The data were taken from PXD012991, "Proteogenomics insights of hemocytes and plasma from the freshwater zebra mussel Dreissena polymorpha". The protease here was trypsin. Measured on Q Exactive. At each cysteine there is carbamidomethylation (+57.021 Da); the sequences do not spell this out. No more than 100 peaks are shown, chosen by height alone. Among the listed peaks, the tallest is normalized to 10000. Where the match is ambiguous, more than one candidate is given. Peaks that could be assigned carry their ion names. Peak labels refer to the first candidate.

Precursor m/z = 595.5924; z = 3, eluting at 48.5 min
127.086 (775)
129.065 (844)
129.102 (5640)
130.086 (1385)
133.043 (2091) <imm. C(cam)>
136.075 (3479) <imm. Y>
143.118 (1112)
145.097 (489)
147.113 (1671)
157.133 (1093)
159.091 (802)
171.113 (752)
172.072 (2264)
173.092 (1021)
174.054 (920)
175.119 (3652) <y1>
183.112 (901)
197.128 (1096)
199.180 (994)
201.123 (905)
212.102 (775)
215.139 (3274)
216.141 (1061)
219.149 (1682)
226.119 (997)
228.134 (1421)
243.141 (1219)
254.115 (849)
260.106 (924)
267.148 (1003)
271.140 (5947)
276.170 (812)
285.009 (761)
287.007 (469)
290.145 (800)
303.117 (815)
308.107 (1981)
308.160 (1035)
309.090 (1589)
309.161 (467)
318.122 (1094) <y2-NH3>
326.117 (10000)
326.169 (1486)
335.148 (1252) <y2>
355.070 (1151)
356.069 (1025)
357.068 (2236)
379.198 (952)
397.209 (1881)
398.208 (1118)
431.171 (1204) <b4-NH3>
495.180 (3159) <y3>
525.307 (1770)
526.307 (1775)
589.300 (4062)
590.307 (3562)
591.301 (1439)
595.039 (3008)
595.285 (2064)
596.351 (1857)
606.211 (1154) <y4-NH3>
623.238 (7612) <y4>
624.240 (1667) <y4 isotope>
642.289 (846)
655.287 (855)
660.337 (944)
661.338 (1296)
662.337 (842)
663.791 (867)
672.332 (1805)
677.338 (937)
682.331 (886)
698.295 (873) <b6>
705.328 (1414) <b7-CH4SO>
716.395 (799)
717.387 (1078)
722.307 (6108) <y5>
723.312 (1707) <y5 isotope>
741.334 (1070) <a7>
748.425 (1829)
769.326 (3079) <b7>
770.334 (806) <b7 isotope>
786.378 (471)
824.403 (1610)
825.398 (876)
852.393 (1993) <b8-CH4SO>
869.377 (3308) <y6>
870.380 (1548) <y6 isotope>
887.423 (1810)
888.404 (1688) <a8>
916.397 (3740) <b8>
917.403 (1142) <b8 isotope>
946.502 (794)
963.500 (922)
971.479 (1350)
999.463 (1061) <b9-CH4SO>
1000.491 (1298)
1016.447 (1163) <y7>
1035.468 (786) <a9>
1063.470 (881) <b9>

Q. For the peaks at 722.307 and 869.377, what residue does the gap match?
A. Observed difference: 147.070. Matching residue: phenylalanine (F). Residue mass: 147.068.

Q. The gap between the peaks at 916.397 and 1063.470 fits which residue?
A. A gap of 147.073 fits phenylalanine (F), residue mass 147.068.

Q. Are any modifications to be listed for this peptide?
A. Yes, it carries oxidation on M3.

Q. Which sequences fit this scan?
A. GRM(ox)SSYAFFVQCCR
Estimated confidence: 0.99